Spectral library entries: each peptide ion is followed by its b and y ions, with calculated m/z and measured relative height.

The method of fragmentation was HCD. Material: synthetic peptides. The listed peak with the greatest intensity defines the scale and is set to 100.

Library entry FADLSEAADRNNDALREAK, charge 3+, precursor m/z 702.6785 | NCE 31
830.4059 100 = y15++;
944.4614 97 = y17++;
944.9428 90 = b17++;
334.1397 50 = b3;
886.9479 37 = y16++;
979.9799 33 = y18++;
980.4614 32 = b18++;
786.8899 31 = y14++;
722.3686 28 = y13++;
219.1128 24 = b2;
593.8180 12 = y10++;
686.8500 10 = y12++;
687.4148 10 = y6;
880.4215 9 = b16++;
651.3315 5 = y11++;
218.1499 3 = y2;
447.2238 3 = b4;
344.2110 2 = y6++;
534.2559 2 = b5;
802.4418 2 = y7;
147.1128 1 = y1

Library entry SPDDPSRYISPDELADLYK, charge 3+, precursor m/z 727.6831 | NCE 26
883.9516 100 = y15++;
532.2689 89 = y9++;
1063.5306 60 = y9;
998.9786 56 = y17++;
559.7593 50 = b10++;
415.1460 48 = b4;
516.2433 43 = b9++;
1150.5626 41 = y10;
575.7850 40 = y10++;
1118.5112 35 = b10;
1031.4792 27 = b9;
941.4651 25 = y16++;
459.7012 23 = b8++;
185.0921 20 = b2;
300.1190 16 = b3;
609.3243 15 = y5;
918.3952 15 = b8;
966.4778 13 = y8;
730.3204 12 = b13++;
851.4509 11 = y7;
423.2602 8 = y3;
879.8945 8 = b16++;
147.1128 7 = y1;
835.4252 7 = y14++;
310.1761 6 = y2;
786.8625 6 = b14++;
538.2871 5 = y4;
665.7991 4 = b12++;
755.3318 4 = b7;
608.2856 2 = b11++;
822.3810 2 = b15++;
936.4365 2 = b17++;
1047.5049 2 = y18++;
378.1696 1 = b7++

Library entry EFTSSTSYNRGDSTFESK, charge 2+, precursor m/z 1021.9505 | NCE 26
234.1448 100 = y2;
698.3356 91 = y6;
1345.5656 81 = b12;
883.8950 62 = y16++;
957.4292 39 = y17++;
1809.7562 36 = b16;
833.3712 30 = y15++;
363.1874 29 = y3;
1390.6233 28 = y12;
510.2558 24 = y4;
948.8978 21 = b17++;
277.1183 20 = b2;
1140.5280 19 = y10;
1303.5913 11 = y11;
1533.6453 11 = b14;
789.8552 10 = y14++;
905.3818 10 = b16++;
147.1128 9 = y1;
465.1980 9 = b4;
1680.7136 9 = b15;
611.3035 8 = y5;
1173.5171 8 = b10;
746.3392 7 = y13++;
1491.6710 7 = y13;
1896.7882 7 = b17;
552.2300 5 = b5

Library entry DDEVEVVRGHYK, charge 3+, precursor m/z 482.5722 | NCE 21
608.3276 100 = y10++;
543.8063 69 = y9++;
494.2722 53 = y8++;
231.0612 33 = b2;
360.1038 17 = b3;
665.8411 10 = y11++;
429.7509 7 = y7++;
459.1722 3 = b4;
380.2166 2 = y6++;
310.1761 1 = y2;
330.6824 1 = y5++

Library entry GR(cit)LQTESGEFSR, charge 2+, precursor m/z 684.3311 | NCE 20
912.4058 100 = y8;
215.1139 89 = b2;
682.3155 86 = y6;
328.1979 83 = b3;
1040.4644 83 = y9;
1153.5483 83 = y10;
577.2778 52 = y10++;
811.3581 51 = y7;
595.2834 38 = y5;
409.2194 29 = y3;
456.2565 28 = b4;
520.7358 20 = y9++;
262.1510 19 = y2;
686.3468 19 = b6;
557.3042 15 = b5;
175.1190 10 = y1;
538.2620 10 = y4;
773.3788 10 = b7;
959.4429 9 = b9;
655.8204 6 = y11++;
1106.5112 5 = b10;
1193.5433 3 = b11;
830.4003 2 = b8

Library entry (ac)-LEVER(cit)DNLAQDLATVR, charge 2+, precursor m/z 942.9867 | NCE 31
285.1445 100 = b2;
873.4789 85 = y8;
802.4418 63 = y7;
1215.6328 57 = y11;
384.2129 53 = b3;
375.2350 51 = y3;
559.3562 42 = y5;
446.2722 41 = y4;
1100.6058 33 = y10;
175.1190 17 = y1;
1012.4946 17 = b8;
1372.7179 17 = y12;
986.5629 16 = y9;
674.3832 14 = y6;
513.2555 11 = b4

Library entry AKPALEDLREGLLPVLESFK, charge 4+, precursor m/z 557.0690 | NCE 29
647.3617 100 = b12++;
410.2342 92 = y7++;
703.9037 82 = b13++;
819.4611 67 = y7;
623.3399 62 = y5;
590.8196 25 = b11++;
722.4083 22 = y6;
200.1394 17 = b2;
510.2558 17 = y4;
381.2133 11 = y3;
676.0455 11 = y18+++;
801.9643 9 = b15++;
929.5197 5 = y16++;
147.1128 4 = y1;
294.1812 4 = y2;
725.3828 4 = b7;
312.1736 3 = y5++;
466.7762 3 = y8++;
750.9429 3 = y13++;
965.0382 3 = y17++;
1293.7162 3 = b12;
752.4301 2 = b14++;
808.4564 2 = y14++;
872.9776 2 = y15++

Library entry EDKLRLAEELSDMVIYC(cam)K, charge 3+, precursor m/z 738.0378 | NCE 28
1015.4587 100 = y8;
470.2068 71 = y3;
583.2908 61 = y4;
682.3593 58 = y5;
307.1435 44 = y2;
700.3568 44 = b12++;
928.4267 43 = y7;
813.3997 34 = y6;
815.4113 28 = b14++;
1084.5634 25 = b9;
542.7853 24 = b9++;
599.3273 24 = b10++;
765.8771 20 = b13++;
1128.5427 15 = y9;
147.1128 13 = y1;
955.5208 11 = b8;
642.8433 10 = b11++;
920.4708 10 = y15++;
984.5182 10 = y16++;
1197.6473 9 = b10;
826.4781 8 = b7;
871.9533 8 = b15++;
1257.5853 7 = y10;
478.2640 4 = b8++;
755.4410 4 = b6;
863.9288 4 = y14++;
953.4850 3 = b16++;
1386.6279 3 = y11;
1399.7063 3 = b12;
407.2035 2 = y6++;
486.2558 2 = b4

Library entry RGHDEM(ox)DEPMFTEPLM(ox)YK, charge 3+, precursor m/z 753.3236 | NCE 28
542.2116 100 = b9++;
429.1640 72 = b7++;
986.3632 60 = b8;
667.3484 57 = y5;
493.6852 54 = b8++;
897.4387 44 = y7;
1044.5071 39 = y8;
636.8038 28 = y10++;
607.7319 24 = b10++;
1272.6003 23 = y10;
1214.4565 16 = b10;
796.3909 15 = y6;
466.2157 14 = b4;
857.3206 14 = b7;
1175.5475 13 = y9;
371.6505 11 = b6++;
742.2937 11 = b6;
457.2115 9 = y3;
681.2661 9 = b11++;
595.2583 8 = b5;
310.1761 7 = y2;
147.1128 4 = y1;
334.1778 4 = y5++;
298.1328 3 = b5++

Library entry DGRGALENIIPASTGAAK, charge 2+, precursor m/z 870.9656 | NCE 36
1039.5531 100 = b10;
702.3781 87 = y8;
926.4690 53 = b9;
813.3849 31 = b8;
218.1499 29 = y2;
346.2085 23 = y4;
147.1128 20 = y1;
534.2882 18 = y6;
447.2562 17 = y5;
699.3420 14 = b7;
463.7382 12 = b9++;
289.1870 10 = y3;
815.4622 10 = y9;
1207.6429 10 = b12;
1523.7812 6 = b16;
329.1568 5 = b3;
605.3253 5 = y7;
1294.6750 5 = b13;
1452.7441 5 = b15;
570.2994 4 = b6;
1594.8184 4 = b17;
1395.7227 3 = b14;
568.8066 2 = b11++;
928.5462 2 = y10;
1042.5891 2 = y11

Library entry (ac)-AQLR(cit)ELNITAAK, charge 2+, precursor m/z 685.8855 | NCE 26
242.1135 100 = b2;
859.4883 79 = y8;
355.1976 38 = b3;
617.3617 31 = y6;
1016.5735 30 = y9;
390.2347 29 = y4;
730.4457 29 = y7;
289.1870 19 = y3;
1129.6576 16 = y10;
218.1499 14 = y2;
981.5364 13 = b8;
565.3324 12 = y10++;
147.1128 10 = y1;
503.3188 10 = y5;
629.3617 9 = y11++;
641.3253 9 = b5;
508.7904 4 = y9++;
512.2827 4 = b4;
754.4094 4 = b6

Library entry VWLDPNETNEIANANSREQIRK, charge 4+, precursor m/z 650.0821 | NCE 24
695.3542 100 = y18+++;
643.8499 81 = y11++;
771.3912 61 = y20+++;
700.3918 54 = y12++;
286.1550 48 = b2;
821.9346 40 = y14++;
733.6965 29 = y19+++;
764.9131 24 = y13++;
608.3312 17 = y10++;
514.2660 16 = b4;
872.4584 16 = y15++;
833.4176 15 = y21+++;
1198.5375 14 = b10;
854.4043 12 = b7;
399.2391 9 = b3;
1042.5276 8 = y18++;
581.9747 7 = y15+++;
548.2922 4 = y14+++;
551.3098 3 = y9++;
725.3617 3 = b6;
955.4520 3 = b8;
1069.4949 3 = b9;
147.1128 2 = y1;
467.2637 2 = y12+++

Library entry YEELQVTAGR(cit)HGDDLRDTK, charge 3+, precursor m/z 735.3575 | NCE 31
293.1132 100 = b2;
422.1558 67 = b3;
835.4163 53 = y15++;
248.1605 50 = y2;
363.1874 50 = y3;
956.4796 37 = y17++;
771.3870 34 = y14++;
721.8528 32 = y13++;
891.9583 24 = y16++;
729.3364 19 = b13++;
671.3289 17 = y12++;
535.2399 9 = b4;
978.9559 9 = b17++;
1021.0009 9 = y18++;
147.1128 8 = y1;
663.2985 7 = b5;
635.8104 6 = y11++

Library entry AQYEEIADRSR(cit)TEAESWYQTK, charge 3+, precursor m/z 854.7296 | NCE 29
200.1030 100 = b2;
1182.0430 58 = y19++;
914.9266 33 = y15++;
1100.5112 28 = y18++;
1035.9900 27 = y17++;
971.4687 25 = y16++;
812.3937 22 = y6;
248.1605 18 = y2;
363.1663 18 = b3;
539.2824 16 = y4;
941.4363 15 = y7;
1012.4734 15 = y8;
1242.5637 15 = y10;
879.4081 13 = y14++;
376.2191 11 = y3;
821.8947 9 = y13++;
1141.5160 9 = y9;
725.3617 8 = y5;
621.2515 7 = b5;
492.2089 6 = b4;
734.3356 3 = b6;
147.1128 2 = y1;
621.7855 2 = y10++